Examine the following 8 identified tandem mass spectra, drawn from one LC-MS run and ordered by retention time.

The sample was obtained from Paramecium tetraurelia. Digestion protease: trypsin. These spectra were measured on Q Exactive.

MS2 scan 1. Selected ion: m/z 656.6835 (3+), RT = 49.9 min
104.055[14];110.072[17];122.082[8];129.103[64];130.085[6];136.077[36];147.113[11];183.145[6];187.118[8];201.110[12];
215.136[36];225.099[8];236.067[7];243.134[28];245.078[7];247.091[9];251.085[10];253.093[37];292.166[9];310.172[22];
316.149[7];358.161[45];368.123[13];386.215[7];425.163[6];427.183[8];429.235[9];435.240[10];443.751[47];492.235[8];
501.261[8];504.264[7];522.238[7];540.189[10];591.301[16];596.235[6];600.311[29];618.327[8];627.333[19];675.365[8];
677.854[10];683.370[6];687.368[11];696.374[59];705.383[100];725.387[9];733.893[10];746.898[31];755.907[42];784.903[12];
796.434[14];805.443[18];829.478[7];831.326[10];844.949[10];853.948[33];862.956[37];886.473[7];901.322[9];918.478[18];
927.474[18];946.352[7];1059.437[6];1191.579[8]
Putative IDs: {"IEDVTPIPTDSTRRPGGR picked at isotope +1": 0.99}
Formula: C82H139N27O29
Share of listed intensity explained: 53%
Assigned peaks:
a2 215.136
b2 243.134
int. ED 245.078
int. DVT 316.149
b3 358.161
y4 386.215
y8-NH3(2+) 435.240
y8(2+) 443.751
y9(2+) 501.261
y11(2+) 600.311
y13-H2O(2+) 696.374
y13(2+) 705.383
y14-H2O(2+) 746.898
y14(2+) 755.907
y15-H2O(2+) 796.434
y15(2+) 805.443
y16-H2O(2+) 853.948
y16(2+) 862.956
y17-H2O(2+) 918.478
y17(2+) 927.474

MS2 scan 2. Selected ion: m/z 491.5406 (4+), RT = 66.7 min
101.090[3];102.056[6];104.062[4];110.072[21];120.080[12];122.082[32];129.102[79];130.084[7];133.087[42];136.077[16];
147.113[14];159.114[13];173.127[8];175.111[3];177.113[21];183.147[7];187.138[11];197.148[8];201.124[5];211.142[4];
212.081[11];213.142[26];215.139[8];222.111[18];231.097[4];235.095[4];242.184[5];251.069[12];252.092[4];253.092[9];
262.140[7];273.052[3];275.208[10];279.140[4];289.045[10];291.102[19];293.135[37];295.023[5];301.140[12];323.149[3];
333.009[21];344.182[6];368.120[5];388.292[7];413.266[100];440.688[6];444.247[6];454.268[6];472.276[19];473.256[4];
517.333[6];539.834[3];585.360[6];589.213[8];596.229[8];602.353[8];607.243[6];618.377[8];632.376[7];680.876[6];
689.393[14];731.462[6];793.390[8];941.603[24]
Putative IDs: {"KTLEINANHPILTELKK picked at isotope +1": 0.99}
Formula: C88H152N24O26
Share of listed intensity explained: 30%
Assigned peaks:
E immonium 102.056
H immonium 110.072
y1-H2O 129.102
y1-NH3 130.084
y1 147.113
y2 275.208
y3 388.292
b4-H2O 454.268
b4 472.276
y4 517.333
y9(2+) 539.834
b5 585.360
y5 618.377
y11(2+) 632.376
y12-NH3(2+) 680.876
y12(2+) 689.393
y6 731.462
y8 941.603

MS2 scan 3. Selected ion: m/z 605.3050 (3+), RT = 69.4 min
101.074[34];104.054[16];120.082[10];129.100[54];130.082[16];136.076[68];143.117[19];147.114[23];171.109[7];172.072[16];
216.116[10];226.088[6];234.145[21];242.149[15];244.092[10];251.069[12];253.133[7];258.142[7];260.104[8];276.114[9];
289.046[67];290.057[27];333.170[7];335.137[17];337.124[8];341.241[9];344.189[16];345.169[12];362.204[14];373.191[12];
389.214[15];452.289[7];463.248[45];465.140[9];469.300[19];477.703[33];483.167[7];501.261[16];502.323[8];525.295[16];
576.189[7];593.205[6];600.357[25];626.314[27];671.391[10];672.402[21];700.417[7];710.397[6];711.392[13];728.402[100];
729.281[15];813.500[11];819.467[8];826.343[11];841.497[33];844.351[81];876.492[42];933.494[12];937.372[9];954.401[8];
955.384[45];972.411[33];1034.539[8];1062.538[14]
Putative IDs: {"KVLQMAGIQDCYTQSK picked at isotope +1": 0.99}
Formula: C77H129N21O25S2
Share of listed intensity explained: 46%
Assigned peaks:
M immonium 104.054
Y immonium 136.076
y1 147.114
y2 234.145
int. LQ 242.149
int. QD 244.092
int. QM 260.104
y3-H2O 344.189
y3 362.204
int. LQM 373.191
b4-NH3 452.289
y4 463.248
y8-H2O(2+) 477.703
b5 600.357
y5 626.314
b6 671.391
b7-H2O 710.397
b7-NH3 711.392
a8 813.500
y7-H2O 826.343
b8 841.497
y7 844.351
y8-H2O 954.401
y8-NH3 955.384
y8 972.411

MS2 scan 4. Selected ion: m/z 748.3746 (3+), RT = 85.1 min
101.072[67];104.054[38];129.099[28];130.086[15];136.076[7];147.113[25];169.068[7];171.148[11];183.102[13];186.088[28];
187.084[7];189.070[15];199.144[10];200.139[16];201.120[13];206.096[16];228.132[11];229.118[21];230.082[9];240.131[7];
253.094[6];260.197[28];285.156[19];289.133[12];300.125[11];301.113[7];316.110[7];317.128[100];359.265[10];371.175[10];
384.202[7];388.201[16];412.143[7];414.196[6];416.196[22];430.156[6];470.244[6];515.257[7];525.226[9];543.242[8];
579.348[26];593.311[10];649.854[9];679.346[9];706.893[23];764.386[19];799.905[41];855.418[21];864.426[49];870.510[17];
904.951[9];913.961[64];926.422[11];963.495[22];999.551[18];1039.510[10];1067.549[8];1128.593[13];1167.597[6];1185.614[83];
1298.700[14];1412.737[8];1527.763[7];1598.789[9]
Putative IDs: {"MGQVVEADNLGEEYKGYVLK picked at isotope +1": 0.99}
Formula: C99H156N24O33S
Share of listed intensity explained: 79%
Assigned peaks:
Q immonium 101.072
M immonium 104.054
y1-NH3 130.086
Y immonium 136.076
y1 147.113
int. VV-CO 171.148
int. GQ 186.088
b2 189.070
int. VV 199.144
int. QV-CO 200.139
int. QV 228.132
int. VE 229.118
y2 260.197
int. GQV 285.156
a3 289.133
int. ADN 301.113
b3 317.128
y3 359.265
a4 388.201
int. ADNL 414.196
b4 416.196
int. EADN 430.156
y5 579.348
y10(2+) 593.311
y11(2+) 649.854
y13(2+) 764.386
y14(2+) 799.905
y15-H2O(2+) 855.418
y15(2+) 864.426
y7 870.510
y16-H2O(2+) 904.951
y16(2+) 913.961
y17(2+) 963.495
y8 999.551
y9 1128.593
y10-H2O 1167.597
y10 1185.614
y11 1298.700
y12 1412.737
y13 1527.763

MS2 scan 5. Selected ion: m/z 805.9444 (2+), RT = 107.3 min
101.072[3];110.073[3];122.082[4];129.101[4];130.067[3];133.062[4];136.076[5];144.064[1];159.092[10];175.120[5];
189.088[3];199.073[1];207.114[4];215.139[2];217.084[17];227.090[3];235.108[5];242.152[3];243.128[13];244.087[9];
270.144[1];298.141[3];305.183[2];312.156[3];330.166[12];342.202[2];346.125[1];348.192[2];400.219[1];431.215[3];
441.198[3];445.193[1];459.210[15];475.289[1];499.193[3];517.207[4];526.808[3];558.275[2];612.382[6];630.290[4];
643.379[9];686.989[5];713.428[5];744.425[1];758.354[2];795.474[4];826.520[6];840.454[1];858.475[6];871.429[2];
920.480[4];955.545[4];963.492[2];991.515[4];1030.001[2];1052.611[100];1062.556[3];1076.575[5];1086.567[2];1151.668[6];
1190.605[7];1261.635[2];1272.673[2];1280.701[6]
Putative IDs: {"SEIEVPEITPNLLR picked at isotope +1": 0.99}
Formula: C71H120N18O24
Share of listed intensity explained: 56%
Assigned peaks:
y1 175.120
a2 189.088
b2-H2O 199.073
int. IT 215.139
b2 217.084
b3-H2O 312.156
b3 330.166
int. IEV 342.202
a4 431.215
b4-H2O 441.198
b4 459.210
y9(2+) 526.808
b5 558.275
y5 612.382
y6 713.428
y7 826.520
y8 955.545
y9 1052.611
y10 1151.668
y11 1280.701

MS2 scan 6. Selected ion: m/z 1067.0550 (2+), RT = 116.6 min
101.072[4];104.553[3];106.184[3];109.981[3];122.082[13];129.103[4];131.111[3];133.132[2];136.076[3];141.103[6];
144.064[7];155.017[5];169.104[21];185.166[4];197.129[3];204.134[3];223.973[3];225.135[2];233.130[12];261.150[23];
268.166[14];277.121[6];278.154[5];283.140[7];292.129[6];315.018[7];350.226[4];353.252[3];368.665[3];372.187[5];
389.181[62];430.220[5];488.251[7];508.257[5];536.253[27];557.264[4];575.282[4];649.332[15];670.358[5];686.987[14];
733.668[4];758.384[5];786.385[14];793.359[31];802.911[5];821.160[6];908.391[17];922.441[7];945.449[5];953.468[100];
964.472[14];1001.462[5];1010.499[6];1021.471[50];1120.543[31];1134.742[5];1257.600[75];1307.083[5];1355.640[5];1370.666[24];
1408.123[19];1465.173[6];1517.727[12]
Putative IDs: {"ILPYQFIHVLDCNSNVTR picked at isotope +1": 0.90}
Formula: C96H150N26O27S
Share of listed intensity explained: 57%
Assigned peaks:
Q immonium 101.072
Y immonium 136.076
int. YQ 292.129
int. PYQ 389.181
int. PYQF 536.253
int. PYQFI 649.332
y7 793.359
y8 908.391
y16(2+) 953.468
y9 1021.471
y10 1120.543
y11 1257.600
y12 1370.666

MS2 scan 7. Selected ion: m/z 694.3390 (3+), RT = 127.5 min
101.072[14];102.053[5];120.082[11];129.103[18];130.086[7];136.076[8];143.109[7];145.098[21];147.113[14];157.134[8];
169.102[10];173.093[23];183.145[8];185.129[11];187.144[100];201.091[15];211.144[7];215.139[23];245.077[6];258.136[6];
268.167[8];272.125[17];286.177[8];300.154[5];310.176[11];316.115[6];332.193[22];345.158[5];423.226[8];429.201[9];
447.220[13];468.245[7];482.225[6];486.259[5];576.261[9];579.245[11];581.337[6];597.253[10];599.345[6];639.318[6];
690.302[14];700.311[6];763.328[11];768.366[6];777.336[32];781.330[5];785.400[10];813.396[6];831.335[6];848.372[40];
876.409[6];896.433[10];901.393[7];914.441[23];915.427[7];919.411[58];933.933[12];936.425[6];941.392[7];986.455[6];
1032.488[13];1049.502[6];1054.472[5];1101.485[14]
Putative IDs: {"TIAEALADELIAASNEDGQK + a sodium ion in place of a proton (+21.982 Da) (site open)": 0.90}
Assigned peaks:
Q immonium 101.072
y1-H2O 129.103
y1-NH3 130.086
y1 147.113
int. IA-CO 157.134
int. IA 185.129
a2 187.144
b2 215.139
int. ED 245.077
b3-H2O 268.167
int. AEA 272.125
b3 286.177
int. LAD 300.154
y3 332.193
y4 447.220
b5-H2O 468.245
b5 486.259
y5 576.261
b6-H2O 581.337
b6 599.345
y6 690.302
y7 777.336
b8 785.400
y8-NH3 831.335
y8 848.372
y9-H2O 901.393
y9 919.411
y18(2+) 933.933
b9 936.425
y10 1032.488
b10 1049.502

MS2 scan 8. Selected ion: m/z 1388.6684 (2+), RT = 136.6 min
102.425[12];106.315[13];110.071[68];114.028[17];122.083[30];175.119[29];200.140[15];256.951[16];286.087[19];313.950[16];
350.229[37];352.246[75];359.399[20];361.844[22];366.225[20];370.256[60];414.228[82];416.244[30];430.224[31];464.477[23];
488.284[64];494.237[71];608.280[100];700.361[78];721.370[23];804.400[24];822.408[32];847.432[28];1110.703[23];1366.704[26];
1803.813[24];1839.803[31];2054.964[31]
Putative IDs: {"NIEHNITITDEELQMFFPDVVDR picked at isotope +1": 0.90}
Formula: C122H187N31O41S
Share of listed intensity explained: 49%
Assigned peaks:
H immonium 110.071
y1 175.119
a2 200.140
y4 488.284
b4 494.237
b5 608.280
y6 700.361
b6 721.370
b7-H2O 804.400
b7 822.408
y7 847.432
y11 1366.704
y17 2054.964